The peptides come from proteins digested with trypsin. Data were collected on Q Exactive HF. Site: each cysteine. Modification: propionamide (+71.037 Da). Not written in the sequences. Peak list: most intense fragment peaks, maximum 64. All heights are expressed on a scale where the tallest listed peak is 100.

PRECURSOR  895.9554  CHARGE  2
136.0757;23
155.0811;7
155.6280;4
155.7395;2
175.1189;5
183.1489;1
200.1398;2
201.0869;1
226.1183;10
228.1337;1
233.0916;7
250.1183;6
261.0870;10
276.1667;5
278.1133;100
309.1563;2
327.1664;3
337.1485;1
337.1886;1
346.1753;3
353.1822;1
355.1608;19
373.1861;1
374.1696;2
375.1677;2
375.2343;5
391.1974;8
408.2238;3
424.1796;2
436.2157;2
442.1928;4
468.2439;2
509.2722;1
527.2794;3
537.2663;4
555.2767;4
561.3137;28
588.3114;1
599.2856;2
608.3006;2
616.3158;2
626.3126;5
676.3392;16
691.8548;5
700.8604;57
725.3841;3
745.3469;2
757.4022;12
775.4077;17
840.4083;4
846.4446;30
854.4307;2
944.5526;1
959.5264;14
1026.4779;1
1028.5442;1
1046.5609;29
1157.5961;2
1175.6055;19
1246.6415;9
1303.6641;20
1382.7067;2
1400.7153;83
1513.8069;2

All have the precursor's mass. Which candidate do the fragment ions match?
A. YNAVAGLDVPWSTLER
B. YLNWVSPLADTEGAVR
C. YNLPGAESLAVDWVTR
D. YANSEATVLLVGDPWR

Best fit: C

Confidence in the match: 99%
Annotated peaks: 136.0757 imm. Y, 155.0811 internal-PG, 175.1189 y1, 200.1398 internal-NL-CO, 201.0869 internal-AE, 226.1183 internal-PGA, 228.1337 internal-NL, 250.1183 a2, 261.0870 b2-NH3, 276.1667 y2, 278.1133 b2, 355.1608 internal-PGAE, 373.1861 b3-H2O, 374.1696 b3-NH3, 375.2343 y3, 391.1974 b3, 442.1928 internal-PGAES, 555.2767 internal-PGAESL, 561.3137 y4, 588.3114 y10(2+), 599.2856 b6-NH3, 676.3392 y5, 691.8548 y13-H2O(2+), 700.8604 y13(2+), 745.3469 b7, 757.4022 y14(2+), 775.4077 y6, 846.4446 y7, 959.5264 y8, 1028.5442 y9-H2O, 1046.5609 y9, 1157.5961 y10-H2O, 1175.6055 y10, 1246.6415 y11, 1303.6641 y12, 1382.7067 y13-H2O, 1400.7153 y13, 1513.8069 y14